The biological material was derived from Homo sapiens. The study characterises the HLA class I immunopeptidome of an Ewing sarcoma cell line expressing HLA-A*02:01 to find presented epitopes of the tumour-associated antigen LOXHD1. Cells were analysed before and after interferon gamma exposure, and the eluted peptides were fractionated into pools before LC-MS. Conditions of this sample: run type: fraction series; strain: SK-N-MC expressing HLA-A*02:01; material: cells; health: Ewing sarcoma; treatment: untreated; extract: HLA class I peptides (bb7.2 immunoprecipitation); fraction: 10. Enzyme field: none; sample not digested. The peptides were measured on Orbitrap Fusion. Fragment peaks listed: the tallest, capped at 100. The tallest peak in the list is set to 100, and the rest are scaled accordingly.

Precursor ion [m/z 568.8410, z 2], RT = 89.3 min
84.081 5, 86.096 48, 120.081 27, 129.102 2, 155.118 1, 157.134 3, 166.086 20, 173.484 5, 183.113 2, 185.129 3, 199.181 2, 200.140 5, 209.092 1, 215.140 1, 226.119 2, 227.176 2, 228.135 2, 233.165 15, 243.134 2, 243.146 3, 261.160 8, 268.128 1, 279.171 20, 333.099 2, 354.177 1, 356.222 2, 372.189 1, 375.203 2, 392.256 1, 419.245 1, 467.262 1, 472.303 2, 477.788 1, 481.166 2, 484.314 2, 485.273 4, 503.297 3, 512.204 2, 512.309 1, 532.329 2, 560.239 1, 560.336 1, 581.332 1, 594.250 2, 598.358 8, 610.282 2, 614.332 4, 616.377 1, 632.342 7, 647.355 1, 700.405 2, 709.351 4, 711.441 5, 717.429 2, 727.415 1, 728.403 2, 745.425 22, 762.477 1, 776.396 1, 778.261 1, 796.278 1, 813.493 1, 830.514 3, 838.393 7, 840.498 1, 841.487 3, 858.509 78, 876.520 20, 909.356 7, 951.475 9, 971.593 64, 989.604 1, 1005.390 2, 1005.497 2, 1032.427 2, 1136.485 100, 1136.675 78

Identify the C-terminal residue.
Phenylalanine, i.e. F.

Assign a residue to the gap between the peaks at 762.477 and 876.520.
The gap amounts to 114.043; the matching residue is asparagine (N) at residue mass 114.043.

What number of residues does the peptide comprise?
It has 9 residues.

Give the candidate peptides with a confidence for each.
FINKELILF [0.99]

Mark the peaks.
m/z 84.081: imm. K-NH3
m/z 86.096: imm. L/I
m/z 120.081: imm. F
m/z 166.086: y1
m/z 199.181: int(LI-CO)
m/z 200.140: int(IN-CO)
m/z 215.140: int(EL-CO)
m/z 227.176: int(LI)
m/z 228.135: int(IN)
m/z 233.165: a2
m/z 243.134: int(EL)
m/z 243.146: int(NK)
m/z 261.160: b2
m/z 279.171: y2
m/z 354.177: int(NKE-H2O)
m/z 372.189: int(NKE)
m/z 375.203: b3
m/z 392.256: y3
m/z 477.788: b8-NH3++
m/z 484.314: int(KELI)
m/z 485.273: int(INKE)
m/z 503.297: b4
m/z 614.332: b5-H2O
m/z 616.377: y5-H2O
m/z 632.342: b5
m/z 717.429: a6
m/z 727.415: b6-H2O
m/z 728.403: b6-NH3
m/z 745.425: b6
m/z 762.477: y6
m/z 830.514: a7
m/z 840.498: b7-H2O
m/z 841.487: b7-NH3
m/z 858.509: b7
m/z 876.520: y7
m/z 971.593: b8
m/z 989.604: y8
m/z 1136.675: p

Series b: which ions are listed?
b2, b3, b4, b5, b6, b7 and b8.

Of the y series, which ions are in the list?
y1, y2, y3, y6, y7 and y8.

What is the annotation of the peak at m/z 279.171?
The peak at m/z 279.171 is assigned to y2, which represents the last 2 residues (LF), charge 1+.